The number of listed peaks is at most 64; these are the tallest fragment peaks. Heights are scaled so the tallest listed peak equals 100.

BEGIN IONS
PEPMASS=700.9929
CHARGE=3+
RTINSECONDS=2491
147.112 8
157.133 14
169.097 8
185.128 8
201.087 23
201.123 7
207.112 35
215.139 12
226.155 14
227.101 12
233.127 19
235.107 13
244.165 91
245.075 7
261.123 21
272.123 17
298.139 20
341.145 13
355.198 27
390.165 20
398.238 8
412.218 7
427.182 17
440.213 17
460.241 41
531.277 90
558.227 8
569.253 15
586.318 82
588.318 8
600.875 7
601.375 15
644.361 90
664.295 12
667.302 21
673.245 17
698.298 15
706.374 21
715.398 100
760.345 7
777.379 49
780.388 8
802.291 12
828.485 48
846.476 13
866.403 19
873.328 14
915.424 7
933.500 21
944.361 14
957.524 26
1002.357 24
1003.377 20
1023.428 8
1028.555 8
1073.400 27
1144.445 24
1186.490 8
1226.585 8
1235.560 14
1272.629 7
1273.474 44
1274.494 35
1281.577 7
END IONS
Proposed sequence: AAEPAEEMDEAELALASEPK
Assignment confidence: 0.99
Modified residues: none; Mass error: -0.0 ppm; Bonds covered: 15 of 19; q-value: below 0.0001; From protein: Elongation factor 1-gamma (NEZAVI_LOCUS11495, A0A9P0MRW8); Location: 244-263; Organism: Nezara viridula; Precursor neutral mass: 2099.957 Da
Matched peaks: y1 147.112, int(LA-CO) 157.133, int(PA) 169.097, int(LA) 185.128, int(AE) 201.087, y2-H2O 226.155, int(EP) 227.101, y2 244.165, int(DE) 245.075, b3 272.123, int(AEP) 298.139, y3-H2O 355.198, a5 412.218, int(EPAE) 427.182, b5 440.213, y4 460.241, y5 531.277, b6 569.253, y6 644.361, int(PAEEMD) 673.245, b7 698.298, y7 715.398, y8 828.485, y17^2 915.424, b9 944.361, y9 957.524, y10 1028.555, b10 1073.400, b11 1144.445, y12 1272.629, b12 1273.474

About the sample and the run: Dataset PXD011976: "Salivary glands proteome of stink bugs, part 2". Source species: Nezara viridula. Salivary gland proteomes of two phytophagous stink bugs, the invasive brown marmorated stink bug and the native southern green stink bug, were characterised by LC-MS/MS to compare salivary protein functions relevant to plant-insect interactions. This part of the dataset holds the southern green stink bug sample. Conditions of this sample: material: salivary glands; sex and stage: mature female; extract: soluble protein extract, trypsin digest. Proteins were proteolysed with trypsin. These spectra were measured on Q Exactive Plus.